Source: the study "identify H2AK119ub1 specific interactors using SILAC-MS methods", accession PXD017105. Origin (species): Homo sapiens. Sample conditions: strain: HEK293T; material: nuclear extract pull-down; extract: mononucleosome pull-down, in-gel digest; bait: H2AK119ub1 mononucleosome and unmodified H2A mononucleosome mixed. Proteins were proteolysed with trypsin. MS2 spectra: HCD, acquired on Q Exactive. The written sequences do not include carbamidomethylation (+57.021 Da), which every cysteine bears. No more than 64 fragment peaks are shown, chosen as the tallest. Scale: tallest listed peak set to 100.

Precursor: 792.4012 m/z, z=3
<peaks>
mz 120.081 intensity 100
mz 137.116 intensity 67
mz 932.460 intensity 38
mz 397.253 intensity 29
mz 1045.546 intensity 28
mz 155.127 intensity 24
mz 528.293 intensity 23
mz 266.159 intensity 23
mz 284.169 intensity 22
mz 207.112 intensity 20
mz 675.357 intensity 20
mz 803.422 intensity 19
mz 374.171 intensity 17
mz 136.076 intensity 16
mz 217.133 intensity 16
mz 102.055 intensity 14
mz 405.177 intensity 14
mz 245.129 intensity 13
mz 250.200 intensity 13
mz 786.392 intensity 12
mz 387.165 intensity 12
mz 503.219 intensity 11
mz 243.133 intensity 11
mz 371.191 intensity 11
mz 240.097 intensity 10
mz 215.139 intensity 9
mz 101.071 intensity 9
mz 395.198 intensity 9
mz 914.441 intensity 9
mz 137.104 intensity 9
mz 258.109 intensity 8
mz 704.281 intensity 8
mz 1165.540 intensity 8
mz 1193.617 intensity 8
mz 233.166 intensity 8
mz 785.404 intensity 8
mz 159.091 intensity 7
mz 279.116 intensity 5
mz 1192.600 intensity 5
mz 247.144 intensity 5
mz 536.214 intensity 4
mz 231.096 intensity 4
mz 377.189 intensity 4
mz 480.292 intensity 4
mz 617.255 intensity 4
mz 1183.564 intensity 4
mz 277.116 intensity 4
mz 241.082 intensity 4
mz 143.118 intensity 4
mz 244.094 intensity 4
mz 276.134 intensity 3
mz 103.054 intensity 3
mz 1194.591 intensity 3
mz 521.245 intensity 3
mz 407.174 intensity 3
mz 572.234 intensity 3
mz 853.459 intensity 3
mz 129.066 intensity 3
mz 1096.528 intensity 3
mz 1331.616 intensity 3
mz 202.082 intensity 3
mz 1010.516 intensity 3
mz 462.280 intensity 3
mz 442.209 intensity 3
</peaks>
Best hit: LK[Label:13C(6)15N(2)]TEPFEENSFLEQFMIEK[Label:13C(6)15N(2)]
Match confidence: 0.99
Other possibilities: none
Formula: C96[13C]12H163N19[15N]4O34S
Monoisotopic mass: 2374.1737 Da
Precursor error: +3.4 ppm
Bonds covered: 13 of 18
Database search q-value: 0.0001
Protein match: Non-homologous end-joining factor 1 (NHEJ1, Q9H9Q4)
Residues: 179-197
Organism: Homo sapiens
What each peak is: 155.127 (y(1)), 284.169 (y(2)), 397.253 (y(3)), 528.293 (y(4)), 675.357 (y(5)), 803.422 (y(6)), 932.460 (y(7)), 1045.546 (y(8)), 1192.600 (y(9)), 250.200 (b(2)), 480.292 (b(4)), 853.459 (b(7)), 1096.528 (b(9)), 1183.564 (b(10)), 137.116 (y(1)-H2O), 266.159 (y(2)-H2O), 785.404 (y(6)-H2O), 914.441 (y(7)-H2O), 462.280 (b(4)-H2O), 1165.540 (b(10)-H2O), 786.392 (precursor-H2O³⁺), 202.082 (internal NS), 215.139 (internal LE-CO), 217.133 (internal PF-CO), 231.096 (internal TE), 240.097 (internal EQ-H2O), 243.133 (internal LE), 244.094 (internal EN), 245.129 (internal PF), 258.109 (internal EQ), 276.134 (internal QF), 277.116 (internal FE), 279.116 (internal FM), 371.191 (internal LEQ), 374.171 (internal EPF), 387.165 (internal EQF-H2O), 405.177 (internal EQF), 407.174 (internal QFM), 521.245 (internal FMIE), 536.214 (internal EQFM), 617.255 (internal PFEEN), 101.071 (imm. Q), 102.055 (imm. E), 120.081 (imm. F)